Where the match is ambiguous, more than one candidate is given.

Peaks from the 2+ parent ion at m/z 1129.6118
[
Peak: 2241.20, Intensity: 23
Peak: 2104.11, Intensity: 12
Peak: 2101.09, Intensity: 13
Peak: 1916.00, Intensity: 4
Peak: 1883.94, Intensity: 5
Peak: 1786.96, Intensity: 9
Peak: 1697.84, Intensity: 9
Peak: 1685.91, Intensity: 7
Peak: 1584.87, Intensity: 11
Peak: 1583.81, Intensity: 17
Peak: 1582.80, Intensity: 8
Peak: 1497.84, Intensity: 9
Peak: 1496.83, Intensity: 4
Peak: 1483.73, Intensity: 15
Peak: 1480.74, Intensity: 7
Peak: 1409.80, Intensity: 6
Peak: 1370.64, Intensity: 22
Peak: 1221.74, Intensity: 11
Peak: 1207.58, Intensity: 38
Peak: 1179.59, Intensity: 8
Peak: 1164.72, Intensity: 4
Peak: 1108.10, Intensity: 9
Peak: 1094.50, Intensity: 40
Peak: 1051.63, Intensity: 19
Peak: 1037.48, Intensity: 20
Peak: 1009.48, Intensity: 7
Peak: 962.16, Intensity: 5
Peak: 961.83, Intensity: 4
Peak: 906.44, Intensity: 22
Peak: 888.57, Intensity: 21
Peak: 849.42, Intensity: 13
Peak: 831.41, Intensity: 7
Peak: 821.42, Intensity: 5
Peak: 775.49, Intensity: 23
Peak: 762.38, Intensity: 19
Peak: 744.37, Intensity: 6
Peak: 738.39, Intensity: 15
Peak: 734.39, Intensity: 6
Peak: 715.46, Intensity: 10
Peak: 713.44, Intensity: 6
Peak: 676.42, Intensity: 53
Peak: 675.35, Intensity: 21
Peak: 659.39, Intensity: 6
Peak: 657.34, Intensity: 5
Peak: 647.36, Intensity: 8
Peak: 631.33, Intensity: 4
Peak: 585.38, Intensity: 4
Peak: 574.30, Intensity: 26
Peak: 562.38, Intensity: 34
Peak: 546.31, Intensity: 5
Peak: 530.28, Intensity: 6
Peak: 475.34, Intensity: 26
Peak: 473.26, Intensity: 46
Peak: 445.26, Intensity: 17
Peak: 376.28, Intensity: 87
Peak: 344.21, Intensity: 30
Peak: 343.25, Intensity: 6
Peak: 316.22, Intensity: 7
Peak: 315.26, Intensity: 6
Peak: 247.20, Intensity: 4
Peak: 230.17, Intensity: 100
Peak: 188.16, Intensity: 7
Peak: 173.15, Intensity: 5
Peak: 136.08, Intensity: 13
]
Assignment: (+229.16)-NETTSSGMGLYLVNSVK(+229.16)
Certainty: 99%
PTMs: a TMT 6/10/11-plex tag on the N-terminus and a TMT 6/10/11-plex tag on K17
Mass error: +2.7 ppm
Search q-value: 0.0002
Organism: Staphylococcus aureus
Order not shown by the fragments: none
Peaks accounted for:
- Imm-Y, 136.08
- whole tag, 230.17
- a1, 316.22
- b1, 344.21
- y1, 376.28
- a2, 445.26
- b2, 473.26
- y2, 475.34
- a3, 546.31
- y3, 562.38
- b3, 574.30
- a4, 647.36
- b4-H2O, 657.34
- y4-NH3, 659.39
- b4, 675.35
- y4, 676.42
- a5, 734.39
- b5-H2O, 744.37
- b5, 762.38
- y5, 775.49
- a6, 821.42
- b6-H2O, 831.41
- b6, 849.42
- y6, 888.57
- b7, 906.44
- a8, 1009.48
- b8, 1037.48
- y7, 1051.63
- b9, 1094.50
- y8, 1164.72
- a10, 1179.59
- b10, 1207.58
- y9, 1221.74
- b11, 1370.64
- y11, 1409.80
- b12, 1483.73
- y12, 1496.83
- b13, 1582.80

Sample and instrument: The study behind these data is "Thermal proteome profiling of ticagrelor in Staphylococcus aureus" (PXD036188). Sampled organism(s): Staphylococcus aureus. Conditions of this sample: tmt mix: ticagrelor doses and temperatures (2D thermal proteome profiling). Protease for the digest: trypsin. Spectrometer: Q Exactive.